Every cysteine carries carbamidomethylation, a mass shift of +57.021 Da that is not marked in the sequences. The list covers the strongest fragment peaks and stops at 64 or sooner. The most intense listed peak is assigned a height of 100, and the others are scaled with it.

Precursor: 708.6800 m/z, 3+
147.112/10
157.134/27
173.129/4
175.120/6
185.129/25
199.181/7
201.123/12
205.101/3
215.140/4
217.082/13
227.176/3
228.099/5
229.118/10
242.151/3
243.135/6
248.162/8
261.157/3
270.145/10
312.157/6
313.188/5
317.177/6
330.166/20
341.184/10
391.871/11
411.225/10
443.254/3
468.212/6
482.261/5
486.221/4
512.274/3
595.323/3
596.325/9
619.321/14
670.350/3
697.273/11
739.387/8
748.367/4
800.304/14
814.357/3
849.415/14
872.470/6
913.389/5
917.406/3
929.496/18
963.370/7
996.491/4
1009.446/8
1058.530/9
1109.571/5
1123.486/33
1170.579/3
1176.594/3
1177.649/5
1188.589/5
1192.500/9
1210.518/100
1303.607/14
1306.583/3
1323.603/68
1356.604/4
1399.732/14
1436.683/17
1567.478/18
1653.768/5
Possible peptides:
  IASSLSELLSNCTEHAYTK (confidence 0.99)
Modifications: only the fixed ones; Elemental formula: C90H146N24O33S; Theoretical neutral mass: 2123.0205 Da; Observed mass: 2123.018 Da; Order not shown by the fragments: I1-A2, S3-E7
Annotated peaks: y1 = 147.11, y2 = 248.16, y3 = 411.23, y4 = 482.26, y5 = 619.32, y6 = 748.37, y7 = 849.42, y8 = 1009.45, y9 = 1123.49, y10 = 1210.52, y11 = 1323.60, y12 = 1436.68, b2 = 185.13, y10-H2O = 1192.50, y11-NH3 = 1306.58, b4-H2O = 341.18, b7-H2O = 670.35, a2 = 157.13, int SL-CO = 173.13, int LL-CO = 199.18, int SL = 201.12, int EL-CO = 215.14, int SE = 217.08, int LL = 227.18, int EL = 243.14, int LSE-H2O = 312.16, int LSE = 330.17, int LSEL = 443.25

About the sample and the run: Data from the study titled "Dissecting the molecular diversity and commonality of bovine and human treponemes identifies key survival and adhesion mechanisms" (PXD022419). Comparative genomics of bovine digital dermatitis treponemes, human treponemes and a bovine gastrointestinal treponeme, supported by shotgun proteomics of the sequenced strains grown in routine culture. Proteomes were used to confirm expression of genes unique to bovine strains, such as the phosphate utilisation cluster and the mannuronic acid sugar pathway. Sample details: organism: Treponema phagedenis; material: cell pellet. Digestion of the proteins employed trypsin. The data come from Q Exactive.